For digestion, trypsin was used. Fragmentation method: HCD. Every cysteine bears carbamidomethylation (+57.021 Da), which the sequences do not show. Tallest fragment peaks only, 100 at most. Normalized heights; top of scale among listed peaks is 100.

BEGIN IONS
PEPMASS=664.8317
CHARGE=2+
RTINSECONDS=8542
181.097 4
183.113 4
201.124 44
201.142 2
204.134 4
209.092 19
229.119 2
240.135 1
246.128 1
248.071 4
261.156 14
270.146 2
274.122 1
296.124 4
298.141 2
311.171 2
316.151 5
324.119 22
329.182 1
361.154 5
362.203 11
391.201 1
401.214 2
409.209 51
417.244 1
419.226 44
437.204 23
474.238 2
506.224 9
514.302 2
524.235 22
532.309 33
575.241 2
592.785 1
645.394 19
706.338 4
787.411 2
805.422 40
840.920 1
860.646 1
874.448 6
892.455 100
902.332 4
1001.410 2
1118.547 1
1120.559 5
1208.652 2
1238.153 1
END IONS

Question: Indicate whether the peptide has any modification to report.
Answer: Yes, record cyclisation to pyroglutamate on the N-terminus.

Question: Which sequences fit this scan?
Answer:
1. [Gln->pyro-Glu]-QPDISCILGTGGK | almost certain

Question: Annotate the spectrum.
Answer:
204.13,y2 +GK
261.16,y3 +G
362.20,y4 +T
419.23,y5 +G
532.31,y6 +L
645.39,y7 +I
805.42,y8 +C
892.46,y9 +S
1120.56,y11 +DI
209.09,b2 +[Gln->pyro-Glu]-QP
324.12,b3 +D
437.20,b4 +I
524.24,b5 +S
401.21,y5-H2O
514.30,y6-H2O
787.41,y8-H2O
874.45,y9-H2O
506.22,b5-H2O
181.10,a2
296.12,a3
409.21,a4
183.11,int IS-H2O
201.12,int IS
229.12,int DI
246.13,int CI-CO
248.07,int SC
274.12,int CI
298.14,int DIS-H2O
316.15,int DIS
329.18,int LGTG
361.15,int ISC
474.24,int ISCI